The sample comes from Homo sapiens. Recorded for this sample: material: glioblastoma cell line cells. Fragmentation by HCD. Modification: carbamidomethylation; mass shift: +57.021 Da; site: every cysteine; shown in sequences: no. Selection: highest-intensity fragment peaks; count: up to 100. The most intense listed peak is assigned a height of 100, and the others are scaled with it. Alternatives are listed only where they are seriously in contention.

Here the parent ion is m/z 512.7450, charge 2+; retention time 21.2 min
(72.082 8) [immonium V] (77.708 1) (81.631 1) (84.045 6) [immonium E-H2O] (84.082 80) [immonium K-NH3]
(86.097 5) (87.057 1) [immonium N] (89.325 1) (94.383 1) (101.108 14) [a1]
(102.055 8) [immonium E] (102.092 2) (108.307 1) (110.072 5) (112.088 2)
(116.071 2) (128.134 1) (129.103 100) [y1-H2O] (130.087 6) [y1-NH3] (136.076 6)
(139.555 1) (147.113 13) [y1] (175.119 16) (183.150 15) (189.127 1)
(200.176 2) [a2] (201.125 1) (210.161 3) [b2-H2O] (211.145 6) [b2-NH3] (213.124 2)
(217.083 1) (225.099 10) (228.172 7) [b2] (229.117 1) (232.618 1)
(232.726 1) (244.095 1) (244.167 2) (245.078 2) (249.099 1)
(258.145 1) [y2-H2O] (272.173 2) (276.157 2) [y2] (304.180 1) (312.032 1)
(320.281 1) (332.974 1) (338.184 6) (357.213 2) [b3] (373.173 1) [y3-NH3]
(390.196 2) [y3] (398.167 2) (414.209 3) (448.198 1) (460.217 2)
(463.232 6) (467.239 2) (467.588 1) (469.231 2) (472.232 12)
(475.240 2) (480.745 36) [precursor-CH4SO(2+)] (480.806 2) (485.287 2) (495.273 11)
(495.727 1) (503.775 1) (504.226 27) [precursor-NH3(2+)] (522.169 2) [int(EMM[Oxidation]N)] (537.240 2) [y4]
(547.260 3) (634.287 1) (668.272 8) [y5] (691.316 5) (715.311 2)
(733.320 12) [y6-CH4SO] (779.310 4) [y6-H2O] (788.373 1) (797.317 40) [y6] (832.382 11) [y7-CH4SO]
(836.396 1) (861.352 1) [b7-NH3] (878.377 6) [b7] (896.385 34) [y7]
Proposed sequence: KVEMM[Oxidation]NEK
Confidence: 0.90
Other candidates: KVEM[Oxidation]MNEK 0.05
Modifications: oxidation on M5 | Molecular formula: C41H73N11O15S2 | Monoisotopic mass: 1023.4729 Da | Share of listed intensity explained: 74% | Bond coverage: 7 of 7 | Protein: Cytoplasmic 60S subunit biogenesis factor ZNF622 (ZNF622, Q969S3) | Position in protein: 105-112 | Residues whose order the peaks leave open: none